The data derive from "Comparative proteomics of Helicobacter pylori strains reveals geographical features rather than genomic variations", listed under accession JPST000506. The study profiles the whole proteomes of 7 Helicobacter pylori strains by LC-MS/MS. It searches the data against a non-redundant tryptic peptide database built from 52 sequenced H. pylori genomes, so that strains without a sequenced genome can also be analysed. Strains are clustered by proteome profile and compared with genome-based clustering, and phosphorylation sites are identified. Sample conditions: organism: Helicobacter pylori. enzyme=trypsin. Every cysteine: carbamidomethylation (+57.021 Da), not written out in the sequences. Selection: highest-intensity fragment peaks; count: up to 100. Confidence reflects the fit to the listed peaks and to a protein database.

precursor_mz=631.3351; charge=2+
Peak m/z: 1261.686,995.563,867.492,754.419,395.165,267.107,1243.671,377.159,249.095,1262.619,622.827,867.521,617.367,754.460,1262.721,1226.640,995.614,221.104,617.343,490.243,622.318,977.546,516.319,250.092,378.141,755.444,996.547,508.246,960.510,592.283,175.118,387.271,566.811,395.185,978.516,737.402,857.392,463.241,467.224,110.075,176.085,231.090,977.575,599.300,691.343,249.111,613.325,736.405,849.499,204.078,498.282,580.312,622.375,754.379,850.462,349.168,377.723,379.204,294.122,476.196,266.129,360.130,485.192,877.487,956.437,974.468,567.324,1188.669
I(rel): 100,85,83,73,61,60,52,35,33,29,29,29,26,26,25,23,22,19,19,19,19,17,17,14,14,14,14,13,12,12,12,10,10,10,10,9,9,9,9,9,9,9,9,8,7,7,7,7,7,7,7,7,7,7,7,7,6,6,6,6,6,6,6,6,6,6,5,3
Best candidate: EHQIHTEVLR
Reliability: 99%
Mods: none
Molecular formula: C54H88N18O17
Theoretical neutral mass: 1260.6575 Da
Bonds covered: 9 of 9
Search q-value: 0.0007
Protein match: S-adenosylmethionine:tRNA ribosyltransferase-isomerase (queA, O25702)
Protein's organism: Helicobacter pylori
Order taken from the database: none
Fragment ions: 995.563 (y8) | 867.492 (y7) | 754.419 (y6) | 395.165 (b3) | 267.107 (b2) | 377.159 (b3-H2O) | 249.095 (b2-H2O) | 622.827 (parent-NH3++) | 617.367 (y5) | 490.243 (b4-H2O) | 622.318 (parent-H2O++) | 977.546 (y8-H2O) | 516.319 (y4) | 378.141 (b3-NH3) | 508.246 (b4) | 175.118 (y1) | 387.271 (y3) | 566.811 (y9++) | 737.402 (y6-NH3) | 857.392 (b7-H2O) | 467.224 (int HTEV) | 736.405 (y6-H2O) | 849.499 (y7-H2O) | 498.282 (y8++) | 850.462 (y7-NH3) | 974.468 (b8)